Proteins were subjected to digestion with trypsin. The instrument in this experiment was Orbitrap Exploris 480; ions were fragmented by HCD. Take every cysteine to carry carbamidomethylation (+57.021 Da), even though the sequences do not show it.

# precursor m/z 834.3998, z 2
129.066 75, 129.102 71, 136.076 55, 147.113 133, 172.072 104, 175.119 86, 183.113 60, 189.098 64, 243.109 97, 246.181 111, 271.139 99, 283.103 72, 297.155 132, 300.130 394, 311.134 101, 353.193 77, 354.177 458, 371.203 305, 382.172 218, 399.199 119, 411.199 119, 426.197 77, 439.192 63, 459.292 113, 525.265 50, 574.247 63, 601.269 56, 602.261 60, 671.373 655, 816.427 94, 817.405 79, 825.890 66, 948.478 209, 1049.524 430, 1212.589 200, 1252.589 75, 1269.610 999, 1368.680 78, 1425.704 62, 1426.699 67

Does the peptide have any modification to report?
The answer is no.

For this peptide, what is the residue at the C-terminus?
Lysine (K).

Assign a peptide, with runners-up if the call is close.
GANGVGYTNYPDNVVK, probability 0.90

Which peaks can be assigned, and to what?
{"b2": 129.07, "y1-H2O": 129.10, "immonium Y": 136.08, "y1": 147.11, "int. NG": 172.07, "b3": 243.11, "y2": 246.18, "int. NGV": 271.14, "b4-NH3": 283.10, "b4": 300.13, "a5": 371.20, "b5-NH3": 382.17, "b5": 399.20, "int. PDNV": 426.20, "b6-NH3": 439.19, "y4": 459.29, "y9^2": 525.27, "b7-H2O": 601.27, "b7-NH3": 602.26, "y6": 671.37, "y7-H2O": 816.43, "y7-NH3": 817.41, "p-NH3^2": 825.89, "y8": 948.48, "y9": 1049.52, "y10": 1212.59, "y11-NH3": 1252.59, "y11": 1269.61, "y12": 1368.68, "y13": 1425.70, "y13 iso1": 1426.70}

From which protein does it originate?
Pyruvate carboxylase (RL4638, Q1MAB7, Rhizobium johnstonii), residues 622 to 637 (other genes whose proteins hold it: 10).

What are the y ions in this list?
y1, y2, y4, y6, y8, y9, y10, y11, y12 and y13.

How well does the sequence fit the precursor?
The expected m/z is 834.4048, making the error -6.0 ppm.